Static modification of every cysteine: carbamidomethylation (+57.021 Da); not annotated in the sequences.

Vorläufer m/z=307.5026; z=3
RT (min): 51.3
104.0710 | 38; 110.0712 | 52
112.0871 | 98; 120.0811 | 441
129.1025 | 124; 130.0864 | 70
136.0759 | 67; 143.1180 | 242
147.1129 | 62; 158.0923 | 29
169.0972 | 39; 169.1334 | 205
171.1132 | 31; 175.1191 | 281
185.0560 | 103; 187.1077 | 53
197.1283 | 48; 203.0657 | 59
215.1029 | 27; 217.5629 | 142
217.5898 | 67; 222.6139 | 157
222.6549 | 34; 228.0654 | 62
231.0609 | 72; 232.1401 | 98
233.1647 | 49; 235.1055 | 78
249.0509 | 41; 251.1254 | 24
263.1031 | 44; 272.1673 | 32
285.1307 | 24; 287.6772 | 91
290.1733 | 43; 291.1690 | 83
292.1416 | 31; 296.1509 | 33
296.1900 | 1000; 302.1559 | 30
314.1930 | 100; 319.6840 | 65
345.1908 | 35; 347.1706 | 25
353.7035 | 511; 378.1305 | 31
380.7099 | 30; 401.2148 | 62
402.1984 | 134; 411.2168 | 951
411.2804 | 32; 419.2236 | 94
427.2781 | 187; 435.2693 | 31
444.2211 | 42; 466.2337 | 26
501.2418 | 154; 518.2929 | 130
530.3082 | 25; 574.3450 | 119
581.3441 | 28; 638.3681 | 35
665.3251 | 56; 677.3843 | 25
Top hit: VDDFLRR (confidence 99%)
Mods: none | Molecular formula: C40H65N13O12 | Backbone bonds with an ion: 5 of 6 | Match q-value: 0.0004 | Protein match: YTH domain-containing protein 1 (YTHDC1, Q96MU7) | Neutral mass: 919.486 Da
Peaks accounted for:
- Imm-R-NH3, 112.09
- Imm-F, 120.08
- y1-NH3, 158.09
- y1, 175.12
- a2, 187.11
- internal-DD-CO, 203.07
- b2, 215.10
- y3^2+, 222.65
- internal-DD, 231.06
- internal-DF-CO, 235.11
- internal-DF, 263.10
- y4-NH3^2+, 287.68
- y4^2+, 296.19
- y2-NH3, 314.19
- y5-NH3^2+, 345.19
- y5^2+, 353.70
- internal-DDF, 378.13
- y6^2+, 411.22
- y3-NH3, 427.28
- y4-NH3, 574.35

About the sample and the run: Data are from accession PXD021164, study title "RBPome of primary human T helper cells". The material is from Homo sapiens. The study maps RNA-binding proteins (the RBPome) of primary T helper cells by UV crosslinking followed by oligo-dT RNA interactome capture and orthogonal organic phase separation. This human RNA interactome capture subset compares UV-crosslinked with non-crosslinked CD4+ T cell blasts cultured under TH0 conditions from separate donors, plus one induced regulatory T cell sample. Sample details: material: CD4+ T helper cells (TH0 culture); treatment: UV crosslinking; extract: oligo-dT RNA interactome capture eluate, RNase treated. The protease used was trypsin. Mass spectrometer Q Exactive HF, fragmentation HCD.